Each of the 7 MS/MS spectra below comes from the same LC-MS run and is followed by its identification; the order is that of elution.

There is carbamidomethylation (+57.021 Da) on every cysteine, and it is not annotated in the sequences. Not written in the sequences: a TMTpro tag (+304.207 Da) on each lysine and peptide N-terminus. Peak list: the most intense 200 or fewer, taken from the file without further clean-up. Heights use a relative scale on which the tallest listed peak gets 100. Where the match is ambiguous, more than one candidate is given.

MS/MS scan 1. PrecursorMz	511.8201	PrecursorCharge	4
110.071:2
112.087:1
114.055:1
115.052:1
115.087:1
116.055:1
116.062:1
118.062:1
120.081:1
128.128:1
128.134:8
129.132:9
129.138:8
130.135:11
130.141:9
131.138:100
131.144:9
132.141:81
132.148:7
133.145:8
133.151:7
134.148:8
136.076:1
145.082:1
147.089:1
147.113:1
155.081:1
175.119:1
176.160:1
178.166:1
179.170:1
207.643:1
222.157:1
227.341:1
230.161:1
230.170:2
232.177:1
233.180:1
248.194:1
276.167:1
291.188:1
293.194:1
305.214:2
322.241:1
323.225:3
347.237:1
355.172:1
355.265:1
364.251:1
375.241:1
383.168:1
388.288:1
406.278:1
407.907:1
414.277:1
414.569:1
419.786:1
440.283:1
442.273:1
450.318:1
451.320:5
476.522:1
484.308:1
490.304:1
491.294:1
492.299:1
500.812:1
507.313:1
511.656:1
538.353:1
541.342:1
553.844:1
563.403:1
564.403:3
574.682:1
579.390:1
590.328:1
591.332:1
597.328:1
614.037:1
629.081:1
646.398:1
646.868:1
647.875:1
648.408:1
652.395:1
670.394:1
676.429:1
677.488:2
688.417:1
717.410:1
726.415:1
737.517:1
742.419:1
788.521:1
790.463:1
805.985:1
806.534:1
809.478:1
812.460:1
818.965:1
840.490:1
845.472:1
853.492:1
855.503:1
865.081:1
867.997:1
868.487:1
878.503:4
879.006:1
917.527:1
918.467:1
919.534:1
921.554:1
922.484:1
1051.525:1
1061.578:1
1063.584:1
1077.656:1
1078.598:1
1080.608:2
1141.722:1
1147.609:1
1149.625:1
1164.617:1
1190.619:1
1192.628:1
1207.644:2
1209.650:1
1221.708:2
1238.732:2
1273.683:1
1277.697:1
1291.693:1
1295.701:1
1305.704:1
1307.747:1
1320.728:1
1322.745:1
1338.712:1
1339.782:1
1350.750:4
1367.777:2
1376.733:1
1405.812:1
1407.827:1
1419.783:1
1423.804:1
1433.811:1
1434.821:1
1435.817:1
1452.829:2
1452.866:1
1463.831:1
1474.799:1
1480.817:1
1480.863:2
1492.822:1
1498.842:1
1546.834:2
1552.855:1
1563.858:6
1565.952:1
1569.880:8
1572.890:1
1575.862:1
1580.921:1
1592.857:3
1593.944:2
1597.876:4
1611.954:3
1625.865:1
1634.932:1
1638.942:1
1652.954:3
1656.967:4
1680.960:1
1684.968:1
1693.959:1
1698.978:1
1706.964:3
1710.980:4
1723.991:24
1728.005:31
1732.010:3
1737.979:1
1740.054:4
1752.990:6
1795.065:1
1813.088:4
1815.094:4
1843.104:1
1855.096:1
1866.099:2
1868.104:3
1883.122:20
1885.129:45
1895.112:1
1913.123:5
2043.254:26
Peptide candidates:
  KTERDELLK - 90%
Labelled peaks: 112.087 immonium R-NH3, 128.128 tag reporter, 128.134 tag reporter, 129.132 tag reporter, 129.138 tag reporter, 130.135 tag reporter, 130.141 tag reporter, 131.138 tag reporter, 131.144 tag reporter, 132.141 tag reporter, 132.148 tag reporter, 133.145 tag reporter, 133.151 tag reporter, 134.148 tag reporter, 305.214 intact tag, 375.241 b(4)+++, 419.786 b(2)++, 451.320 y(1), 484.308 b(3)++, 507.313 prec-H2O++++, 553.844 b(4)-NH3++, 564.403 y(2), 677.488 y(3), 737.517 b(1), 788.521 y(4)-H2O, 806.534 y(4), 921.554 y(5), 1077.656 y(6), 1221.708 b(5)-NH3, 1238.732 b(5), 1307.747 y(8), 1339.782 a(6), 1350.750 b(6)-NH3, 1367.777 b(6), 1452.866 a(7), 1463.831 b(7)-NH3, 1480.863 b(7), 1565.952 a(8), 1593.944 b(8)

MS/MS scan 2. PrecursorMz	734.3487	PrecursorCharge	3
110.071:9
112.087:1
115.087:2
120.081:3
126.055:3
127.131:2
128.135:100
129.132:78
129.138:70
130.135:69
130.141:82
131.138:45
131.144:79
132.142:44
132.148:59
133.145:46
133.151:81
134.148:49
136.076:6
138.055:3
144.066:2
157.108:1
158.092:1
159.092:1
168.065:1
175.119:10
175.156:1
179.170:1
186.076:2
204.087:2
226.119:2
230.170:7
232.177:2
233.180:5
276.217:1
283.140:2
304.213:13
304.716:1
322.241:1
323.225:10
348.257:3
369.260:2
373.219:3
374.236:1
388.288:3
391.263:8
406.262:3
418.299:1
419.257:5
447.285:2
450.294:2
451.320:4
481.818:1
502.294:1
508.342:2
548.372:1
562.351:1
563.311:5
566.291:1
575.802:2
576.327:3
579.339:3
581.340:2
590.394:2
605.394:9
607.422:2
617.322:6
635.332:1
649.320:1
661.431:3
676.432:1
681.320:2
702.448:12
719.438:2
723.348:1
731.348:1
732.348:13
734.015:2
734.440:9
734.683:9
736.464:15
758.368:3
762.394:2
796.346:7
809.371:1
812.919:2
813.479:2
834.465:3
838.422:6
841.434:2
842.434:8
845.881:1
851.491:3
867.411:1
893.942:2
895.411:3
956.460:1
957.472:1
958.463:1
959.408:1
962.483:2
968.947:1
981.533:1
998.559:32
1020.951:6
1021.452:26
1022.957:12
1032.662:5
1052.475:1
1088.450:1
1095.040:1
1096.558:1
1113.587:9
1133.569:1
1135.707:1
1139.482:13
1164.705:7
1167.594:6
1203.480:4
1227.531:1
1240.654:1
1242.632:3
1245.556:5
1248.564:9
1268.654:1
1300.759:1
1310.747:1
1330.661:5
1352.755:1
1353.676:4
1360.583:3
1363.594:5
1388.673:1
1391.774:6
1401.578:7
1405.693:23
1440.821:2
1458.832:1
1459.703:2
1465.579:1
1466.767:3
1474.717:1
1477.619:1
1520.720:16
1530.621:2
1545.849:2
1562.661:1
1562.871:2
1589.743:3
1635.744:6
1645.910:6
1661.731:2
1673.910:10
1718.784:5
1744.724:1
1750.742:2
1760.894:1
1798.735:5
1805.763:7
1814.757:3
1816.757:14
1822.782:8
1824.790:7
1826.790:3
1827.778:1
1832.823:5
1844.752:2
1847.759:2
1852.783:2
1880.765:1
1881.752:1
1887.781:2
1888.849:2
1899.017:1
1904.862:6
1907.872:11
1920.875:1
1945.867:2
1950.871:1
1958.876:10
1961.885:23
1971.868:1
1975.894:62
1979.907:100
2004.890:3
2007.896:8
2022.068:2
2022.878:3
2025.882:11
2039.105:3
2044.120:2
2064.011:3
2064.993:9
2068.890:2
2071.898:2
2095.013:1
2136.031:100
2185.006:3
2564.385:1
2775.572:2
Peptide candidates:
  NM[Oxidation]DDYEDFDEKR - 99%
Labelled peaks: 112.087 immonium R-NH3, 120.081 immonium F, 127.131 tag reporter, 128.135 tag reporter, 129.132 tag reporter, 129.138 tag reporter, 130.135 tag reporter, 130.141 tag reporter, 131.138 tag reporter, 131.144 tag reporter, 132.142 tag reporter, 132.148 tag reporter, 133.145 tag reporter, 133.151 tag reporter, 134.148 tag reporter, 136.076 immonium Y, 157.108 y(1)-H2O, 158.092 y(1)-NH3, 175.119 y(1), 304.213 y(2)++, 304.716 y(2)++ isotope, 391.263 a(1), 419.257 b(1), 502.294 b(2)-CH4SO, 566.291 b(2), 590.394 y(2)-NH3, 607.422 y(2), 617.322 b(3)-CH4SO, 681.320 b(3), 719.438 y(3)-NH3, 732.348 b(4)-CH4SO, 736.464 y(3), 796.346 b(4), 809.371 y(10)-H2O++, 834.465 y(4)-NH3, 851.491 y(4), 895.411 b(5)-CH4SO, 959.408 b(5), 981.533 y(5)-NH3, 998.559 y(5), 1088.450 b(6), 1096.558 y(6)-NH3, 1113.587 y(6), 1139.482 b(7)-CH4SO, 1203.480 b(7), 1242.632 y(7), 1388.673 y(8)-NH3, 1401.578 b(9)-CH4SO, 1405.693 y(8), 1465.579 b(9), 1520.720 y(9), 1530.621 b(10)-CH4SO, 1635.744 y(10), 1718.784 y(11)-CH4SO

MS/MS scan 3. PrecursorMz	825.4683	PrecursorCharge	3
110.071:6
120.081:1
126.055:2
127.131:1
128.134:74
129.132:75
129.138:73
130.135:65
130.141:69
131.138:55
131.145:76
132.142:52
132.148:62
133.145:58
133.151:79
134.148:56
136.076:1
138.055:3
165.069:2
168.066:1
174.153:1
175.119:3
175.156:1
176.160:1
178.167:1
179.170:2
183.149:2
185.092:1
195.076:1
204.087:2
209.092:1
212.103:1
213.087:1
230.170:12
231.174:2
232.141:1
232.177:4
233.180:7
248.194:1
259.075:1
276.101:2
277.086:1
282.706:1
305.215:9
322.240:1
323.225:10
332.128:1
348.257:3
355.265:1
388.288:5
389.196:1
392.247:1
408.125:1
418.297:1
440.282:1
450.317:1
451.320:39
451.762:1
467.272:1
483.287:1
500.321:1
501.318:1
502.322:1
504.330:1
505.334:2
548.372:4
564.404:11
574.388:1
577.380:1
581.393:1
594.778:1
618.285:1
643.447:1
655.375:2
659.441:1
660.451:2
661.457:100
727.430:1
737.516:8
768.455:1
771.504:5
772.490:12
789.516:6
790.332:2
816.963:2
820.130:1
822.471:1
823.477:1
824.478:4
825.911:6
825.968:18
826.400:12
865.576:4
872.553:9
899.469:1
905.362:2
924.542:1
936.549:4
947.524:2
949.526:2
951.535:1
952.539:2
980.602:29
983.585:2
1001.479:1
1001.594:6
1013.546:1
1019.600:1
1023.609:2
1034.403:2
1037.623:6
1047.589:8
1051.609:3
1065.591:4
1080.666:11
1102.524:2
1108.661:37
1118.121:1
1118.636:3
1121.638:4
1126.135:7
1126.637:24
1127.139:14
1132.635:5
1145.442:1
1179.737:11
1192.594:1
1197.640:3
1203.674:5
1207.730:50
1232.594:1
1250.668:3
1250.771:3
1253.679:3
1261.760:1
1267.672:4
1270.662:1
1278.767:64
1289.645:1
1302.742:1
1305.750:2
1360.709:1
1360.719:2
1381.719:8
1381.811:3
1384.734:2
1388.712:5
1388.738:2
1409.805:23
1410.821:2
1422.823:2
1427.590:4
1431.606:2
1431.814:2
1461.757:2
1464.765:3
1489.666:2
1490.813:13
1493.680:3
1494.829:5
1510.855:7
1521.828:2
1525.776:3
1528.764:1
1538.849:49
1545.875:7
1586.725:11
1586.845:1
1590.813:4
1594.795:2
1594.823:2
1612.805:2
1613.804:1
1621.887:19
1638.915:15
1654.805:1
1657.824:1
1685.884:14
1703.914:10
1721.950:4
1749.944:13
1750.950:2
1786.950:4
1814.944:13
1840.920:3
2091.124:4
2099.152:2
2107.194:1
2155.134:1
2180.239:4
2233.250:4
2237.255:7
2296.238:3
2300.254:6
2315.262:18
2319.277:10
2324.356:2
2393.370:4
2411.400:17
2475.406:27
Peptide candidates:
  KQDGAVAMEM[Oxidation]QPLK - 99%
Labelled peaks: 127.131 tag reporter, 128.134 tag reporter, 129.132 tag reporter, 129.138 tag reporter, 130.135 tag reporter, 130.141 tag reporter, 131.138 tag reporter, 131.145 tag reporter, 132.142 tag reporter, 132.148 tag reporter, 133.145 tag reporter, 133.151 tag reporter, 134.148 tag reporter, 259.075 int EM[Oxidation]-H2O, 276.101 int M[Oxidation]Q, 277.086 int EM[Oxidation], 282.706 y(2)++, 305.215 intact tag, 332.128 int AME, 408.125 int MEM[Oxidation], 451.320 y(1), 564.404 y(2), 643.447 y(3)-H2O, 661.457 y(3), 737.516 b(1), 771.504 y(4)-H2O, 772.490 y(4)-NH3, 789.516 y(4), 865.576 b(2), 872.553 y(5)-CH4SO, 936.549 y(5), 980.602 b(3), 1001.594 y(6)-CH4SO, 1037.623 b(4), 1047.589 y(6)-H2O, 1065.591 y(6), 1080.666 a(5), 1108.661 b(5), 1132.635 y(7)-CH4SO, 1179.737 a(6), 1203.674 y(8)-CH4SO, 1207.730 b(6), 1250.771 a(7), 1267.672 y(8), 1278.767 b(7), 1302.742 y(9)-CH4SO, 1381.811 a(8), 1409.805 b(8), 1510.855 a(9), 1521.828 b(9)-NH3, 1538.849 b(9), 1621.887 b(10)-CH4SO, 1685.884 b(10), 1749.944 b(11)-CH4SO, 1750.950 b(11)-CH4SO isotope

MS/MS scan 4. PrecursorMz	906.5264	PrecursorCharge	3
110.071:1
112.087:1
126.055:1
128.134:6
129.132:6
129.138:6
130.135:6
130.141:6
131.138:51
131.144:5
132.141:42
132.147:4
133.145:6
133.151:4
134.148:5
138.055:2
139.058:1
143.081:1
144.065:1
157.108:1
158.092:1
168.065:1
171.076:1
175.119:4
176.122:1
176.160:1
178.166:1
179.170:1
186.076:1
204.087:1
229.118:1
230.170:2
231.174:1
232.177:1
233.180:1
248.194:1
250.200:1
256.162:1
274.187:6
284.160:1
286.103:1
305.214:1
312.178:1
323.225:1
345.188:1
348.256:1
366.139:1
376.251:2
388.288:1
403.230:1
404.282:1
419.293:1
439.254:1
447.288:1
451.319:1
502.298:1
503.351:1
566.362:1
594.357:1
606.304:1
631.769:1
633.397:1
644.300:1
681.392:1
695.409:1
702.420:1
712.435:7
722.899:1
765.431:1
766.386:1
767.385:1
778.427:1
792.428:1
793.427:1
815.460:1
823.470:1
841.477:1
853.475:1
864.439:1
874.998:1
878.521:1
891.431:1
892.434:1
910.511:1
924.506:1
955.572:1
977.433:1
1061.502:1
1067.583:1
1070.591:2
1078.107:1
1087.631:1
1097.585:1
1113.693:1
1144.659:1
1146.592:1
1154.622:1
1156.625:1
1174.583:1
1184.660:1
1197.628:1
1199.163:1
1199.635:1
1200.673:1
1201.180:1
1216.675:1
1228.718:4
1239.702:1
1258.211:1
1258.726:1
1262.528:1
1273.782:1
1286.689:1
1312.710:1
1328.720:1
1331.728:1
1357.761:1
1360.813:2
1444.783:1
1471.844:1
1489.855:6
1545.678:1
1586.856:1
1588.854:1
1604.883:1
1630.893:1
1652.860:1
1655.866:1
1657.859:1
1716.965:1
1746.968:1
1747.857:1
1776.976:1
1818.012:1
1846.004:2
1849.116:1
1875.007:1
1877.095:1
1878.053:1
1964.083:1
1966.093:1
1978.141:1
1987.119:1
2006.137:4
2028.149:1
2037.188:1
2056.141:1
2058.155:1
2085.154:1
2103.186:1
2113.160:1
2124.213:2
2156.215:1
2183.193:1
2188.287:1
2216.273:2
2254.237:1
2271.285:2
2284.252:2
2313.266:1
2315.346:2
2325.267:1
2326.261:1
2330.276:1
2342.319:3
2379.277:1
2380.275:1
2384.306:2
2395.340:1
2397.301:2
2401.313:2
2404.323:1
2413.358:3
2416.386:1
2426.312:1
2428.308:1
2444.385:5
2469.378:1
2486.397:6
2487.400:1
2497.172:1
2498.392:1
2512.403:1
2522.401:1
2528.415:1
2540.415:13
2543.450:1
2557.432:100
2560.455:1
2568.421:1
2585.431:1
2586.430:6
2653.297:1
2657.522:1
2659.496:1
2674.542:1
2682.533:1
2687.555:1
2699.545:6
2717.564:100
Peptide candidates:
  AAFSKDESKEPIVEVR - 99%
Labelled peaks: 112.087 immonium R-NH3, 128.134 tag reporter, 129.132 tag reporter, 129.138 tag reporter, 130.135 tag reporter, 130.141 tag reporter, 131.138 tag reporter, 131.144 tag reporter, 132.141 tag reporter, 132.147 tag reporter, 133.145 tag reporter, 133.151 tag reporter, 134.148 tag reporter, 157.108 y(1)-H2O, 158.092 y(1)-NH3, 175.119 y(1), 176.122 y(1) isotope, 274.187 y(2), 305.214 intact tag, 348.256 a(1), 376.251 b(1), 403.230 y(3), 419.293 a(2), 447.288 b(2), 502.298 y(4), 566.362 a(3), 594.357 b(3), 681.392 b(4), 695.409 y(6)-NH3, 712.435 y(6), 722.899 b(8)++, 823.470 y(7)-H2O, 841.477 y(7), 1113.693 b(5), 1228.718 b(6), 1273.782 y(8), 1357.761 b(7), 1360.813 y(9), 1444.783 b(8), 1471.844 y(10)-H2O, 1489.855 y(10), 1604.883 y(11), 1877.095 b(9), 1978.141 a(10), 2006.137 b(10), 2037.188 y(12), 2103.186 b(11), 2124.213 y(13), 2188.287 a(12), 2216.273 b(12), 2271.285 y(14), 2315.346 b(13), 2342.319 y(15), 2416.386 a(14), 2444.385 b(14), 2543.450 b(15), 2717.564 prec

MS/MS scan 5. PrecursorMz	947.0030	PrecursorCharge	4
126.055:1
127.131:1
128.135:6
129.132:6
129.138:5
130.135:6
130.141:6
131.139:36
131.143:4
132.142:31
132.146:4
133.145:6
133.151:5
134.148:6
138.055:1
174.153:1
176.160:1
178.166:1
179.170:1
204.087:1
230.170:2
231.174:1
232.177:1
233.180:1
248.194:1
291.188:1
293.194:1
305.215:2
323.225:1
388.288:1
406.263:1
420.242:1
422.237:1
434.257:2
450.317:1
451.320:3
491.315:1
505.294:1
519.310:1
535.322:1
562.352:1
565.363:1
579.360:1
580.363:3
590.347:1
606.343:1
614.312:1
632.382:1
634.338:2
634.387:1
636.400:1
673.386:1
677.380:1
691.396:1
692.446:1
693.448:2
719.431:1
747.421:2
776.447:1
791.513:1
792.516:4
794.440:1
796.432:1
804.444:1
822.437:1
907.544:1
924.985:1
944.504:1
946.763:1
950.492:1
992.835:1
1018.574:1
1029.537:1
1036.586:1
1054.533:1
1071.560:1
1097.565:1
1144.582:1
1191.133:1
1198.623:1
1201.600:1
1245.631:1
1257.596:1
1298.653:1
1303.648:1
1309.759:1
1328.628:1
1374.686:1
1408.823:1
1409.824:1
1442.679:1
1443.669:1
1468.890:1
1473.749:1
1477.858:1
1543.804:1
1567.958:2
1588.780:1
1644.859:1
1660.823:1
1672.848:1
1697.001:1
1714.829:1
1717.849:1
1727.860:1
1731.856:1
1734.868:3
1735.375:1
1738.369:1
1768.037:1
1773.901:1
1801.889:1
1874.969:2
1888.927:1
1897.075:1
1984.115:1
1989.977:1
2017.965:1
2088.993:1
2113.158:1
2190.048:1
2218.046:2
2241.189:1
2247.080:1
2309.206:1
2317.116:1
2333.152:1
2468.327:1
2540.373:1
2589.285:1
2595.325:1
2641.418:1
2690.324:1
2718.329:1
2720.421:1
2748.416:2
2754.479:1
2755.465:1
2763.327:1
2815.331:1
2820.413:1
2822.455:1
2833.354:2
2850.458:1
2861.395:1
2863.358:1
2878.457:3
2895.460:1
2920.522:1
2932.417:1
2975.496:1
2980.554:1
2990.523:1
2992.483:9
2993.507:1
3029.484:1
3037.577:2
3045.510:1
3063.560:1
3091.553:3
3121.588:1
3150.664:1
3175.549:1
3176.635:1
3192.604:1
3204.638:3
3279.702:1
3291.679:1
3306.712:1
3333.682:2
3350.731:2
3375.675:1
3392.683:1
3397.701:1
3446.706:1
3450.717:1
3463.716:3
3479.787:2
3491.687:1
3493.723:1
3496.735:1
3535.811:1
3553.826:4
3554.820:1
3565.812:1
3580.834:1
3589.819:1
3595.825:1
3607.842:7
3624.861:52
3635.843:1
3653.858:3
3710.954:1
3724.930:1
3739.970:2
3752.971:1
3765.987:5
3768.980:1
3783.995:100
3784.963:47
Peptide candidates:
  EAELGPENTAAREESEAEVKEDVIEK - 90%
Labelled peaks: 127.131 tag reporter, 128.135 tag reporter, 129.132 tag reporter, 129.138 tag reporter, 130.135 tag reporter, 130.141 tag reporter, 131.139 tag reporter, 131.143 tag reporter, 132.142 tag reporter, 132.146 tag reporter, 133.145 tag reporter, 133.151 tag reporter, 134.148 tag reporter, 305.215 intact tag, 406.263 a(1), 434.257 b(1), 451.320 y(1), 505.294 b(2), 562.352 y(2)-H2O, 580.363 y(2), 606.343 a(3), 634.338 b(3), 693.448 y(3), 719.431 a(4), 747.421 b(4), 776.447 a(5), 792.516 y(4), 804.444 b(5), 907.544 y(5), 1018.574 y(6)-H2O, 1036.586 y(6), 1144.582 b(8), 1191.133 y(15)-NH3++, 1245.631 b(9), 1298.653 b(10)-H2O, 1468.890 y(7), 1543.804 b(12), 1567.958 y(8), 1644.859 a(13), 1672.848 b(13), 1697.001 y(9), 1768.037 y(10), 1773.901 a(14), 1801.889 b(14), 1888.927 b(15), 1897.075 y(11), 1984.115 y(12), 1989.977 a(16), 2017.965 b(16), 2088.993 b(17), 2113.158 y(13), 2190.048 a(18), 2218.046 b(18), 2317.116 b(19), 2540.373 y(17), 2641.418 y(18), 2755.465 y(19), 2850.458 a(21), 2878.457 b(21), 2975.496 b(22)-H2O

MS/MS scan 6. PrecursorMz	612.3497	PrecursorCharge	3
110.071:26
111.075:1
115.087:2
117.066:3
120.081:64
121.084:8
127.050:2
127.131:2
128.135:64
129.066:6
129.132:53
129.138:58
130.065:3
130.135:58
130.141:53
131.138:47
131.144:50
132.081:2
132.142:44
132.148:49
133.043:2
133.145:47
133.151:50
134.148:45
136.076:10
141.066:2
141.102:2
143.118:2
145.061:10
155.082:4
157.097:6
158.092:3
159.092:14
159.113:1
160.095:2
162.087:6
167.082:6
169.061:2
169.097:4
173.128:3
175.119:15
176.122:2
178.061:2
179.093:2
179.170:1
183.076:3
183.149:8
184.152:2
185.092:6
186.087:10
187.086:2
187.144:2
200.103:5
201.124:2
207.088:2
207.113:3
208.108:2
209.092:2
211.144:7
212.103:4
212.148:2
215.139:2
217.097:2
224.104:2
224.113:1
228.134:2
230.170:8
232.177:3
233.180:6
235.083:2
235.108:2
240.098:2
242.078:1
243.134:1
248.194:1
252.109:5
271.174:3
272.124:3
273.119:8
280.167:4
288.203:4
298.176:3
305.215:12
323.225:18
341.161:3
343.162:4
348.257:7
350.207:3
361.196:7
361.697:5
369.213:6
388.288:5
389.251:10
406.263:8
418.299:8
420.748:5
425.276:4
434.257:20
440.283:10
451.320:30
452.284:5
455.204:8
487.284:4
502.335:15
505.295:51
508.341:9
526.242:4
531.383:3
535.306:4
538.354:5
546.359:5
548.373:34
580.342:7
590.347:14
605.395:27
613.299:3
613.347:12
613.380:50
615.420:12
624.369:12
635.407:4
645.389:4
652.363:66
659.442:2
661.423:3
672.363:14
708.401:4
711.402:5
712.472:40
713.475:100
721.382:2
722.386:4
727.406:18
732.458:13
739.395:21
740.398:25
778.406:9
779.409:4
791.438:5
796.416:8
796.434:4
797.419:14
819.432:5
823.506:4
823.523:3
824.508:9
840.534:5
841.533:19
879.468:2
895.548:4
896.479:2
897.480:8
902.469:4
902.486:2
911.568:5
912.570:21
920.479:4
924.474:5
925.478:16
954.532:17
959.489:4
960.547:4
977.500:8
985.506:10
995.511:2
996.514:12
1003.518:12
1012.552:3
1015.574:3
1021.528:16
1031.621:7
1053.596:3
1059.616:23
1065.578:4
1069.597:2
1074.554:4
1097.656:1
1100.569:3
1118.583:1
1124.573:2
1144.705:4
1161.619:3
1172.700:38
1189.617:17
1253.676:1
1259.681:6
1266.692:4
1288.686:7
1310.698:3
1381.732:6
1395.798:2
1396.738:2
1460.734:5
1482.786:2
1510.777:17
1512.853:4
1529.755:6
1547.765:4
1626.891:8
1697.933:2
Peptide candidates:
  EAFSGQAQPLLTLR - 99%
Labelled peaks: 120.081 immonium F, 121.084 immonium F isotope, 127.131 tag reporter, 128.135 tag reporter, 129.132 tag reporter, 129.138 tag reporter, 130.135 tag reporter, 130.141 tag reporter, 131.138 tag reporter, 131.144 tag reporter, 132.142 tag reporter, 132.148 tag reporter, 133.145 tag reporter, 133.151 tag reporter, 134.148 tag reporter, 158.092 y(1)-NH3, 175.119 y(1), 176.122 y(1) isotope, 271.174 y(2)-NH3, 273.119 int SGQ, 288.203 y(2), 305.215 intact tag, 389.251 y(3), 406.263 a(1), 425.276 int PLLT, 434.257 b(1), 452.284 int QPLL, 487.284 b(2)-H2O, 502.335 y(4), 505.295 b(2), 615.420 y(5), 624.369 a(3), 652.363 b(3), 711.402 a(4), 712.472 y(6), 721.382 b(4)-H2O, 739.395 b(4), 778.406 b(5)-H2O, 779.409 b(5)-H2O isotope, 796.416 b(5), 823.506 y(7)-NH3, 840.534 y(7), 896.479 a(6), 911.568 y(8), 924.474 b(6), 977.500 b(7)-H2O, 995.511 b(7)

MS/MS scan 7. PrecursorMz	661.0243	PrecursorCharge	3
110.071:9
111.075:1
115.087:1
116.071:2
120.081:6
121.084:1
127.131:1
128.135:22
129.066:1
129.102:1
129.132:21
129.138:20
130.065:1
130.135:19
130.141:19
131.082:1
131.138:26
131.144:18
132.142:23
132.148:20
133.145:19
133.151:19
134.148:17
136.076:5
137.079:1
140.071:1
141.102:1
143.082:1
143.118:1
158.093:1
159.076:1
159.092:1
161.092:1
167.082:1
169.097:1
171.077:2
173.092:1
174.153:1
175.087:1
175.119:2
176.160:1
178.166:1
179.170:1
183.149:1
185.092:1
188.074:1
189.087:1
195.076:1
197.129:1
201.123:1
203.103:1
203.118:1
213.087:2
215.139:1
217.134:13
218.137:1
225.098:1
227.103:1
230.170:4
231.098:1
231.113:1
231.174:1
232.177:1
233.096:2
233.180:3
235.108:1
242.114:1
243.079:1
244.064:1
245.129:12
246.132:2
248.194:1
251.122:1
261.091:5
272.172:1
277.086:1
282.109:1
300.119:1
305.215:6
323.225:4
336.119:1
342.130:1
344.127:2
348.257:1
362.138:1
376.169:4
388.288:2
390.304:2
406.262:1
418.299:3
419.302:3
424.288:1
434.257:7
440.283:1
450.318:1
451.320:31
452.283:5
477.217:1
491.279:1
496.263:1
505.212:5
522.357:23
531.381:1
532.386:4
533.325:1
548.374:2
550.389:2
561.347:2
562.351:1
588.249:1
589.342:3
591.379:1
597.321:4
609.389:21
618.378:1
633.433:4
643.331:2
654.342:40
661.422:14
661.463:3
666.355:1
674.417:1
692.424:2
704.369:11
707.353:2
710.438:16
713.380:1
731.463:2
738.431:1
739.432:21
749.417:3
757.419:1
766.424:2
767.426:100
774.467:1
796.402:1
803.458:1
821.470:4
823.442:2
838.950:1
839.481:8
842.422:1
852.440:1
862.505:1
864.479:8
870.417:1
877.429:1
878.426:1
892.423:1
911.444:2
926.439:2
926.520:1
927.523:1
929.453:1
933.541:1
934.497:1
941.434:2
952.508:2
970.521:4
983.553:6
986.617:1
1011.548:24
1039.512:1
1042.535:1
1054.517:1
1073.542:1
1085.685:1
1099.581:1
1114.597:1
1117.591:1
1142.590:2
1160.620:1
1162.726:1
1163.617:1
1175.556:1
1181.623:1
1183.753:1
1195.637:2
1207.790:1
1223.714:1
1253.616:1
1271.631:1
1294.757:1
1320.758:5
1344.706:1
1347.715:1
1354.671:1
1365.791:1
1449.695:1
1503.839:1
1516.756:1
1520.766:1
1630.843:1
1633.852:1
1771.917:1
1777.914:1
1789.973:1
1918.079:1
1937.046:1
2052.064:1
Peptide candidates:
  EYGLPFMETSAK - 99%
Labelled peaks: 120.081 immonium F, 121.084 immonium F isotope, 127.131 tag reporter, 128.135 tag reporter, 129.132 tag reporter, 129.138 tag reporter, 130.135 tag reporter, 130.141 tag reporter, 131.082 int SA-CO, 131.138 tag reporter, 131.144 tag reporter, 132.142 tag reporter, 132.148 tag reporter, 133.145 tag reporter, 133.151 tag reporter, 134.148 tag reporter, 136.076 immonium Y, 137.079 immonium Y isotope, 159.076 int SA, 161.092 int TS-CO, 171.077 int TS-H2O, 189.087 int TS, 203.103 int ET-CO, 213.087 int ET-H2O, 217.134 int PF-CO, 218.137 int PF-CO isotope, 231.098 int ET, 233.096 int ME-CO, 243.079 int ME-H2O, 245.129 int PF, 246.132 int PF isotope, 261.091 int ME, 305.215 intact tag, 344.127 int MET-H2O, 362.138 int MET, 376.169 int PFM, 406.262 a(1), 434.257 b(1), 451.320 y(1), 505.212 int PFME, 522.357 y(2), 591.379 y(3)-H2O, 597.321 b(2), 609.389 y(3), 654.342 b(3), 692.424 y(4)-H2O, 710.438 y(4), 739.432 a(4), 749.417 b(4)-H2O, 767.426 b(4), 821.470 y(5)-H2O, 839.481 y(5), 864.479 b(5), 952.508 y(6)-H2O, 970.521 y(6), 983.553 a(6), 1011.548 b(6), 1099.581 y(7)-H2O, 1114.597 a(7), 1117.591 y(7), 1142.590 b(7), 1253.616 b(8)-H2O, 1271.631 b(8), 1354.671 b(9)-H2O

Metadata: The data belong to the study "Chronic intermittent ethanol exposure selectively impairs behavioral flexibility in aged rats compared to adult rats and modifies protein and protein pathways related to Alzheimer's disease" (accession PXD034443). The specimen is from Rattus norvegicus. Conditions of this sample: material: hippocampus; time: aged (70 weeks old at start); tmt mix: ethanol gavage and water gavage rats; fraction: 6. Proteins were cut into peptides with trypsin. Analysis was carried out on Q Exactive HF.